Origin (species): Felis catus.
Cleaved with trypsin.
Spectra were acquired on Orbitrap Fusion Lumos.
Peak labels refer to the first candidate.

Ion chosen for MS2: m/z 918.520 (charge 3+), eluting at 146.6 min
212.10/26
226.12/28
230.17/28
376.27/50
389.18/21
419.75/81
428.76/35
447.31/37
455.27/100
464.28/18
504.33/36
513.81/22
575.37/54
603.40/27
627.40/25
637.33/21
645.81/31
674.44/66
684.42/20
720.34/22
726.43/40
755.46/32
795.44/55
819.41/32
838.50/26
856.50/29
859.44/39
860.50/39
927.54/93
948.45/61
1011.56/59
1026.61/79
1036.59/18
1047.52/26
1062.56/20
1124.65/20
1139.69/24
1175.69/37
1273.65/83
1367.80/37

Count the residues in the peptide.
23 amino acid residues.

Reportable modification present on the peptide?
Yes. Modification entry: a TMT 6/10/11-plex tag on the N-terminus and a TMT 6/10/11-plex tag on K23.

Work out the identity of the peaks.
y1 376.27; y2 447.31; y3 575.37; y4 674.44; y6 860.50; y8 1062.56; y10 1273.65; y10++ 637.33; b4 627.40; b5 684.42; b6 755.46; b7 856.50; b8 927.54; b9 1026.61; b10 1139.69; b12 1367.80; b7-H2O 838.50; PN internal 212.10; tag ion 230.17

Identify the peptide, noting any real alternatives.
[TMT6plex]-LVGQGATAVLLDLPNSDGEVQAK[TMT6plex] (0.99)
Likely also present: [TMT6plex]-DM[Oxidation]DLVEVNEAFAPQYLAVQK[TMT6plex], 3+, precursor 918.82. Ions: y2 504.33; y3 603.40; b4 720.34; b5 819.41; b6 948.45; b7 1047.52; y8 1175.69